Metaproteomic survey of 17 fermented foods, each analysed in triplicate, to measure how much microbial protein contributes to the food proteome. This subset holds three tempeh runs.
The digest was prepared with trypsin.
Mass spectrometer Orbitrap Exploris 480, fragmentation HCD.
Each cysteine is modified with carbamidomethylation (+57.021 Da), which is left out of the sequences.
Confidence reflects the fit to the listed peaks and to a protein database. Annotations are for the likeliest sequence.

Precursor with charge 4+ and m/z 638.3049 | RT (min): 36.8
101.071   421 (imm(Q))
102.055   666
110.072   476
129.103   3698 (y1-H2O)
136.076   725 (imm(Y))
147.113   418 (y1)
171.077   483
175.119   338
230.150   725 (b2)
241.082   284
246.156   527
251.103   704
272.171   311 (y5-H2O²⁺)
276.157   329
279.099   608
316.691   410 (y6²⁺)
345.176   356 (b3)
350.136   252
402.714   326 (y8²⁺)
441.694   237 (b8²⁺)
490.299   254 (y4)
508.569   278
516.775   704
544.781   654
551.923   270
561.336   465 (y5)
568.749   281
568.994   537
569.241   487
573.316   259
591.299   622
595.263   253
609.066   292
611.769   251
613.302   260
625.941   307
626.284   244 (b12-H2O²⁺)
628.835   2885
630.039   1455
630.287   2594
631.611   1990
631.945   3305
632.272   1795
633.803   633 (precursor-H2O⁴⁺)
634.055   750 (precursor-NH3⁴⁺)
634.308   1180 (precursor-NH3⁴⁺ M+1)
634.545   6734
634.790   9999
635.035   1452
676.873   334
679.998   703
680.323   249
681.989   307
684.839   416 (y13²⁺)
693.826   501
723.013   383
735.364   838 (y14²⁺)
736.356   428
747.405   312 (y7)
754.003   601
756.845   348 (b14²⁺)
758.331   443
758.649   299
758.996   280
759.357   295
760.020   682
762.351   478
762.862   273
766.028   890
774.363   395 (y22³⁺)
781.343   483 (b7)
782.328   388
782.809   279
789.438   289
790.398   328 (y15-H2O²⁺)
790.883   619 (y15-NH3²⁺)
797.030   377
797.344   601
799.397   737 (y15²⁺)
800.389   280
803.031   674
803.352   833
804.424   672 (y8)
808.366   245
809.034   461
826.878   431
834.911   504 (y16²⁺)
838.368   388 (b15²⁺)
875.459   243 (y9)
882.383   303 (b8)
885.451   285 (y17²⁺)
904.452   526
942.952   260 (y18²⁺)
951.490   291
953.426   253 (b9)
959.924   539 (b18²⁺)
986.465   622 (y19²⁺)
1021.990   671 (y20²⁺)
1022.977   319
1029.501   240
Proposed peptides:
  TKDYASDTAQTSKDYAGDAAQKSK [99%]
Theoretical neutral mass: 2549.1882 Da
Precursor mass error: +0.9 ppm
Share of listed intensity explained: 27%
Backbone bonds with an ion: 18 of 23
Neutral mass: 2549.190 Da
Stretches of unproven order: T1-K2, S12-D14, Q21-S23